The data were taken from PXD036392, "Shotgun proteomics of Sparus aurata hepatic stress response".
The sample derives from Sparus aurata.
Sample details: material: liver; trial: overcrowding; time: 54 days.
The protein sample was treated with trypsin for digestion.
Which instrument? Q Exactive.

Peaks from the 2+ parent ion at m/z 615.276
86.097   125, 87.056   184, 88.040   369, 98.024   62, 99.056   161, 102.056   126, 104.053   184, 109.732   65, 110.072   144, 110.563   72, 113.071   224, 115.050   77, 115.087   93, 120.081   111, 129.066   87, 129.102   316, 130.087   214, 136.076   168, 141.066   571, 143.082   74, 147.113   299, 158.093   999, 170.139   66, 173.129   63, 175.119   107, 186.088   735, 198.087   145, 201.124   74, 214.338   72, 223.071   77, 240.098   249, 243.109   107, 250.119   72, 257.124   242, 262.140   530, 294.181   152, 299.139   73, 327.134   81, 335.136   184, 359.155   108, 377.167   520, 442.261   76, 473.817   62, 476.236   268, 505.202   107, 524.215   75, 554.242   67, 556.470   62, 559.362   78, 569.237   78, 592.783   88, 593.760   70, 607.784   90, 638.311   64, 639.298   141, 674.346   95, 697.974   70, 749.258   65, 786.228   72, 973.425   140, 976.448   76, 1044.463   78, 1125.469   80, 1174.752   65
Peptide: NAAGNYYVN(+0.98)DK
Confidence: 0.99
Mods: deamidation on N9
Matched intensity: 60%
Bond coverage: 7 of 10
Source protein: L-glutamate gamma-semialdehyde dehydrogenase (ALDH4A1, A0A671VPN3)
Protein positions: 280-290
Protein's organism: Sparus aurata
Neutral mass: 1228.537 Da
Interpreted peaks: 87.056 -> a1+, 88.040 -> Imm-D, 115.087 -> int. AA-CO, 129.066 -> int. AG, 129.102 -> y1-H2O+, 130.087 -> y1-NH3+, 136.076 -> Imm-Y, 143.082 -> int. AA, 147.113 -> y1+, 158.093 -> a2+, 186.088 -> b2+, 240.098 -> b3-NH3+, 243.109 -> int. AGN, 257.124 -> b3+, 262.140 -> y2+, 299.139 -> int. YY-CO, 327.134 -> int. YY, 335.136 -> int. GNY, 359.155 -> y3-H2O+, 377.167 -> y3+, 476.236 -> y4+, 639.298 -> y5+, 973.425 -> y8+, 1044.463 -> y9+